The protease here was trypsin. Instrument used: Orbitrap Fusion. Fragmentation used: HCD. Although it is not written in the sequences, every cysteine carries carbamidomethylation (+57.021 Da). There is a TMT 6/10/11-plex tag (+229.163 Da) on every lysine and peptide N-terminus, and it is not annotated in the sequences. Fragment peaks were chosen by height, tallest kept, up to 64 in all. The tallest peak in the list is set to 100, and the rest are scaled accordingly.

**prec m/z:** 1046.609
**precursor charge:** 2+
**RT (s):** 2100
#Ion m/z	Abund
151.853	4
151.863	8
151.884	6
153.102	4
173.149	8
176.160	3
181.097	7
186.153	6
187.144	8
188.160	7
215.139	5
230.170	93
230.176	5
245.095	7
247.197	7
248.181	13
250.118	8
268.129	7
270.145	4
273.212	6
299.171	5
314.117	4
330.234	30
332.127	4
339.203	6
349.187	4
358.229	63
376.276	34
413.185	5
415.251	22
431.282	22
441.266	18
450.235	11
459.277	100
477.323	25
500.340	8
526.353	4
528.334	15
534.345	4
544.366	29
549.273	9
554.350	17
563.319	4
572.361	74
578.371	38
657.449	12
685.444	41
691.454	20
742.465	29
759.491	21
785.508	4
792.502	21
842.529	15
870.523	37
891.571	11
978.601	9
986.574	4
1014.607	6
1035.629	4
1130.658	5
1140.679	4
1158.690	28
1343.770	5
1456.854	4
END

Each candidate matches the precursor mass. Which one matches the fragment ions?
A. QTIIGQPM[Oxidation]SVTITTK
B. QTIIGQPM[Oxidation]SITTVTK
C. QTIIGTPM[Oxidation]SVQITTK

A
For the b and y ions, the match counts are 14 for A, 11 for B and 9 for C.

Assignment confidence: almost certain, 99%
Annotated peaks:
376.28 y1
477.32 y2
578.37 y3
691.45 y4
792.50 y5
891.57 y6
978.60 y7
563.32 y8++
358.23 b1
459.28 b2
572.36 b3
685.44 b4
742.47 b5
870.52 b6
1158.69 y9-CH4SO
1343.77 y11-CH4SO
1456.85 y12-CH4SO
441.27 b2-H2O
554.35 b3-H2O
330.23 a1
431.28 a2
544.37 a3
657.45 a4
842.53 a6
1014.61 prec-CH4SO++
187.14 internal TI-CO
215.14 internal TI
245.10 internal PM[Oxidation]
299.17 internal IGQ
314.12 internal PM[Oxidation]S-H2O
332.13 internal PM[Oxidation]S
230.17 cleaved tag